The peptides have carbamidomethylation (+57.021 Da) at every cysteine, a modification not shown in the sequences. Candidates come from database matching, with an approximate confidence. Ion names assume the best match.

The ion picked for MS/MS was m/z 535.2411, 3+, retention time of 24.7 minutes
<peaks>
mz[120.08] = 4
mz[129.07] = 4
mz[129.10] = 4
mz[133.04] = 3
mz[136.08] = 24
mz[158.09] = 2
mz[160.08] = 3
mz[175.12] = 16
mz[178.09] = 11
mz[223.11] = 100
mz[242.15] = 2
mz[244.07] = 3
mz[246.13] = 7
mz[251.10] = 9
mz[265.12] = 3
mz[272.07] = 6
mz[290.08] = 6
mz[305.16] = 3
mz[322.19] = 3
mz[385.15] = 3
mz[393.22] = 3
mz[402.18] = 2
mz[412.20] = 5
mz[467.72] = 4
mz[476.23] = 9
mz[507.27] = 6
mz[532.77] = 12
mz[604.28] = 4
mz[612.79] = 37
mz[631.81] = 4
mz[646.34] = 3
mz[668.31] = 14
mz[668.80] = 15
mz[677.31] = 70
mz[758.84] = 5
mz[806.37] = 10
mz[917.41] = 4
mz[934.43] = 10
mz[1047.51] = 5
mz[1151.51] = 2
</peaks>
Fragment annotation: immonium F at 120.08; immonium C(cam) at 133.04; immonium Y at 136.08; y1-NH3+ at 158.09; y1+ at 175.12; a2+ at 223.11; int(LQ) at 242.15; b2+ at 251.10; int(EC-H2O) at 272.07; int(EC) at 290.08; y2-NH3+ at 305.16; y2+ at 322.19; y3+ at 393.22; int(CLQ) at 402.18; y6++ at 412.20; y7-NH3++ at 467.72; y7++ at 476.23; y4+ at 507.27; y8++ at 532.77; y9-NH3++ at 604.28; y9++ at 612.79; y5-NH3+ at 646.34; y10-H2O++ at 668.31; y10-NH3++ at 668.80; y10++ at 677.31; y11++ at 758.84; y6-NH3+ at 806.37; y7-NH3+ at 934.43; y8-NH3+ at 1047.51
Hits:
* SYECLQCRNAFR	almost certain
Mods: only the fixed ones
Calculated monoisotopic mass: 1602.7031 Da
Error: -1.0 ppm
Bonds covered: 10 of 11
Stretches of unproven order: C7-R8

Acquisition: Recorded for this sample: run type: standard. Dissociation method: HCD. Material: synthetic peptides.